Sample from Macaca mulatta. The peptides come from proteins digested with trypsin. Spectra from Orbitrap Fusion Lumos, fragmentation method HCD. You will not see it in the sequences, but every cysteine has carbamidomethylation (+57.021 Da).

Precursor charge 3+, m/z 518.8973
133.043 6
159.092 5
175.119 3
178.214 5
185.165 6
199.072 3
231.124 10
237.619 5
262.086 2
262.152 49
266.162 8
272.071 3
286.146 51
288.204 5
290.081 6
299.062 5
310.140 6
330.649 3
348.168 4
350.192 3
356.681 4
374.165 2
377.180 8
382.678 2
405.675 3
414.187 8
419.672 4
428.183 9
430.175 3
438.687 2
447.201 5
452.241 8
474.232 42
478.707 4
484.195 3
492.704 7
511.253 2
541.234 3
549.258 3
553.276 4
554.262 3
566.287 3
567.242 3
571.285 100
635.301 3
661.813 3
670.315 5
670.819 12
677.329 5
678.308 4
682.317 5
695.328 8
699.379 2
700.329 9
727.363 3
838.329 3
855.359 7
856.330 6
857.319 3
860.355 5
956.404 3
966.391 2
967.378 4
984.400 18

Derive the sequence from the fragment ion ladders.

The 3+ precursor ion, m/z 518.8973, has neutral mass 1553.670 Da.

In the y series, reading runs from the C-terminus and begins at water plus a proton (19.018):
y1 175.119: +156.101 = R
y2 262.152: +87.033 = S
y3 377.180: +115.028 = D
y4 474.232: +97.052 = P
y5 571.285: +97.053 = P
y6 700.329: +129.044 = E
y7 860.355: +160.026 = C(+57.02)
Delta (MH+ - last y): 694.32 = unidentified residues

b ions read from the N-terminal end; the starting point is a proton (1.007):
b2 266.162: +265.155 = a gap consistent with H + K
b3 452.241: +186.079 = W
b4 566.287: +114.046 = N
b5 695.328: +129.041 = E
b6 855.359: +160.031 = C(+57.02)
b7 984.400: +129.041 = E

Putting the steps together: (265.155 Da)WNECEPPDSR. This is not a full sequence.

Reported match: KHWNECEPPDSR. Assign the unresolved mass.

The gap of 265.155 is KH, calculated 265.154.
Whole peptide: calculated 1553.668 Da, measured 1553.670.

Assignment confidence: 99%
Peak assignments: {"y1": 175.119, "y2": 262.152, "y3": 377.180, "y4": 474.232, "y4(2+)": 237.619, "y5": 571.285, "y5(2+)": 286.146, "y6": 700.329, "y7": 860.355, "b2": 266.162, "b3": 452.241, "b4": 566.287, "b5": 695.328, "b5(2+)": 348.168, "b6": 855.359, "b6(2+)": 428.183, "b7": 984.400, "b7(2+)": 492.704, "b8(2+)": 541.234, "y5-H2O": 553.276, "y5-NH3": 554.262, "y6-H2O": 682.317, "b4-NH3": 549.258, "b6-NH3": 838.329, "b6-NH3(2+)": 419.672, "b7-H2O": 966.391, "b7-NH3": 967.378, "b7-NH3(2+)": 484.195, "a7": 956.404, "EC-CO internal": 262.086, "EC-H2O internal": 272.071, "EC internal": 290.081, "PPD internal": 310.140, "WNE internal": 430.175, "immonium C(cam)": 133.043, "immonium W": 159.092}